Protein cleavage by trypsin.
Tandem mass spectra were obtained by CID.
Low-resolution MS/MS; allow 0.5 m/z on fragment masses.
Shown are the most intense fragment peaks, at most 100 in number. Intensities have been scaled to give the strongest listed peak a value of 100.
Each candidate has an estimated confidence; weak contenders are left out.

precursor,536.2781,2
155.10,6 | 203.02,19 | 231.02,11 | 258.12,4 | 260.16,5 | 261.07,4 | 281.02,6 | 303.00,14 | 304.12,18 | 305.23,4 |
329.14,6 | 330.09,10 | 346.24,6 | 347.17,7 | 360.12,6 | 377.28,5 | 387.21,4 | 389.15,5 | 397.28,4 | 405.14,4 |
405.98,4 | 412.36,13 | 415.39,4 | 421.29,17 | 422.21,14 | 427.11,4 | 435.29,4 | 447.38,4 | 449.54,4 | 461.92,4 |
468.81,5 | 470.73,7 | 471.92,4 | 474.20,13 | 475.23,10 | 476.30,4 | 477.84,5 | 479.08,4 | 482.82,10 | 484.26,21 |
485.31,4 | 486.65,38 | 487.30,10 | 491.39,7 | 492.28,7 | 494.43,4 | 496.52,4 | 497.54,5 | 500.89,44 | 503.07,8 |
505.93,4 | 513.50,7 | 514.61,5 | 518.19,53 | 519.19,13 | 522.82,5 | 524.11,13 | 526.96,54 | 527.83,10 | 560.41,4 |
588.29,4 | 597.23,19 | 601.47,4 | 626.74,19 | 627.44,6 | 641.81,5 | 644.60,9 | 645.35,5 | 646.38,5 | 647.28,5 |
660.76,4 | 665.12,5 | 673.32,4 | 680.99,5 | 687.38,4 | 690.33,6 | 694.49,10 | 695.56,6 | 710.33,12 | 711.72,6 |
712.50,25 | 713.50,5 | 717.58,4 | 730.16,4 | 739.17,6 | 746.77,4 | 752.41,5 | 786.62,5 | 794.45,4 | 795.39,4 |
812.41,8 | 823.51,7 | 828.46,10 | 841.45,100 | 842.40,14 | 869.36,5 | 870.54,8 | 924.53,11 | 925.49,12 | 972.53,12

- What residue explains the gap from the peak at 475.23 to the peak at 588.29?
  The difference is 113.06, which corresponds to leucine or isoleucine (L/I), residue mass 113.08.

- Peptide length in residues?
  Residue count: 9.

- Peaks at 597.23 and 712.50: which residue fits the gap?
  The peaks are 115.27 apart, matching aspartate (D) with residue mass 115.03.

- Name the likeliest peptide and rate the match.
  {"VMEDLSHLK": 0.99}

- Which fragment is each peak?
  203.02  a(2)
231.02  b(2)
260.16  y(2)
360.12  b(3)
397.28  y(3)
412.36  y(7)-H2O++
421.29  y(7)++
475.23  b(4)
476.30  b(4) 13C
484.26  y(4)
485.31  y(4) 13C
486.65  y(8)++
526.96  p-H2O++
588.29  b(5)
597.23  y(5)
694.49  y(6)-H2O
695.56  y(6)-H2O 13C
712.50  y(6)
713.50  y(6) 13C
812.41  b(7)
823.51  y(7)-H2O
841.45  y(7)
842.40  y(7) 13C
925.49  b(8)
972.53  y(8)

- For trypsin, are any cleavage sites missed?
  Zero missed sites.

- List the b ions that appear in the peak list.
  b2, b3, b4, b5, b7 and b8.

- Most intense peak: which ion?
  m/z 841.45 is identified as y(7), representing the last 7 residues (EDLSHLK), charge 1+.